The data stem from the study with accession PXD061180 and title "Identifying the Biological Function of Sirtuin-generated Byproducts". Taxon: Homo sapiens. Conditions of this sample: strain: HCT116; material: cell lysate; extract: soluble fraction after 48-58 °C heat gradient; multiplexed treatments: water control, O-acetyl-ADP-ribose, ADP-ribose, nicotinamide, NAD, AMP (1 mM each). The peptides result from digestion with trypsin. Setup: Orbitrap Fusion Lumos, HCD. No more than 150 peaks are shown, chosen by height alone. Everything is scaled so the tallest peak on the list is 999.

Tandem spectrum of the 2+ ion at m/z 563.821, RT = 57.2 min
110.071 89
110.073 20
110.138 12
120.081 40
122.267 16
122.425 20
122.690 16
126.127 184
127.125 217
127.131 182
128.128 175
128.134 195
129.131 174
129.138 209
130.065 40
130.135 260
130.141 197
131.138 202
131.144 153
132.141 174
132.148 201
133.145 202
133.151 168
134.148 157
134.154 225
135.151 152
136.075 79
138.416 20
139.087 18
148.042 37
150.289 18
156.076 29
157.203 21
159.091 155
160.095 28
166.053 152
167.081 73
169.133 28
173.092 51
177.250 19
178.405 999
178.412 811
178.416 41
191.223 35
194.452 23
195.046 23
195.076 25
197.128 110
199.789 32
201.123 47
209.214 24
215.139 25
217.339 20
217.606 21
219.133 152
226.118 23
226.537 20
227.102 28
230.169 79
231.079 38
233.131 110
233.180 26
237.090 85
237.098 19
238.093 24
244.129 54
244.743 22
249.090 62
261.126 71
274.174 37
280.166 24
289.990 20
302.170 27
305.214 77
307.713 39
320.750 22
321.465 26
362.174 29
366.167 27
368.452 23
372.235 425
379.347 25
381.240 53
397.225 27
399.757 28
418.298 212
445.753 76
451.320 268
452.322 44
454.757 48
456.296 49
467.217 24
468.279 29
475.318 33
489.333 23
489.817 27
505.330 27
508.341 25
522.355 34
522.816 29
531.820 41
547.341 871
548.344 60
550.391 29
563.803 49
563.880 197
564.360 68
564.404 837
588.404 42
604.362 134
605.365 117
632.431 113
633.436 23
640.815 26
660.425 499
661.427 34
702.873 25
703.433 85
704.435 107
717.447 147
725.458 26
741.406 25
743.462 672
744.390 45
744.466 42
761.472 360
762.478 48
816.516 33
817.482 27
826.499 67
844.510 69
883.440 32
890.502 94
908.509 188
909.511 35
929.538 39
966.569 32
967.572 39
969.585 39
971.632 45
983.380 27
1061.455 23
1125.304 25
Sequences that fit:
#1 [TMTpro]-LEITM[Oxidation]LS, probability 98%
Modifications: a TMTpro tag on the N-terminus and oxidation on M5
Molecular formula: C43[13C]7H88N8[15N]2O16S
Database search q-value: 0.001
Species: Homo sapiens
Neutral mass: 1125.627 Da
Order taken from the database: L6-S7
Interpreted peaks:
- 219.133: y2 +LS
- 366.167: y3 +M[Oxidation]
- 467.217: y4 +T
- 418.298: b1 +[TMTpro]-L
- 547.341: b2 +E
- 660.425: b3 +I
- 761.472: b4 +T
- 908.509: b5 +M[Oxidation]
- 201.123: y2-H2O
- 302.170: y3-CH4SO
- 743.462: b4-H2O
- 844.510: b5-CH4SO
- 890.502: b5-H2O
- 632.431: a3
- 531.820: p-CH4SO^2
- 362.174: int ITM[Oxidation]
- 305.214: whole tag
- 126.127: reporter ion
- 127.125: reporter ion
- 127.131: reporter ion
- 128.128: reporter ion
- 128.134: reporter ion
- 129.131: reporter ion
- 129.138: reporter ion
- 130.135: reporter ion
- 130.141: reporter ion
- 131.138: reporter ion
- 131.144: reporter ion
- 132.141: reporter ion
- 132.148: reporter ion
- 133.145: reporter ion
- 133.151: reporter ion
- 134.148: reporter ion
- 134.154: reporter ion
- 135.151: reporter ion
- 548.344: b2+i
- 633.436: a3+i
- 661.427: b3+i
- 744.466: b4-H2O+i
- 762.478: b4+i
- 909.511: b5+i